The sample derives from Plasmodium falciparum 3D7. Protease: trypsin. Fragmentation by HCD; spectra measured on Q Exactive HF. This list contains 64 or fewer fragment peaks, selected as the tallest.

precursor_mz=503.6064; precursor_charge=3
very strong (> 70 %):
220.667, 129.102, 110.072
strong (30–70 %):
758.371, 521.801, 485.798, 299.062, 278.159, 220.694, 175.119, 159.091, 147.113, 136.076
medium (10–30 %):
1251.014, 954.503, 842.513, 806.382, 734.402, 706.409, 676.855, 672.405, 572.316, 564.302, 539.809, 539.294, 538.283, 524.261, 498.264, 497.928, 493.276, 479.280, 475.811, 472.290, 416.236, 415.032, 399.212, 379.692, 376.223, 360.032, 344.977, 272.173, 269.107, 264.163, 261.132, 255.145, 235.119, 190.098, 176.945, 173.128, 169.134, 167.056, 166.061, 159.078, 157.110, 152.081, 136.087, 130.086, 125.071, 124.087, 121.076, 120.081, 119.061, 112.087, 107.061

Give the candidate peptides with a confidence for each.
RQNRPVPHWYR (0.99)

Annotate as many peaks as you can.
110.072 H immonium | 112.087 R-NH3 immonium | 136.076 Y immonium | 157.110 y1-H2O | 159.091 W immonium | 175.119 y1 | 278.159 b4 2+ | 376.223 b6 2+ | 379.692 y5 2+ | 399.212 b3 | 416.236 b7-NH3 2+ | 493.276 b8 2+ | 497.928 prec-NH3 3+ | 498.264 prec-NH3 3+ 13C | 524.261 y3 | 538.283 b4-NH3 | 676.855 y10 2+ | 734.402 b6-NH3 | 758.371 y5 | 954.503 y7

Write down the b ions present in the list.
b3, b4, b6 and b8.

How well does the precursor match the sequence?
Error in ppm: +4.3 (calculated m/z 503.6042).

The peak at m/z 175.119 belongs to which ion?
m/z 175.119, ion y1, the last residue (R), charge 1+.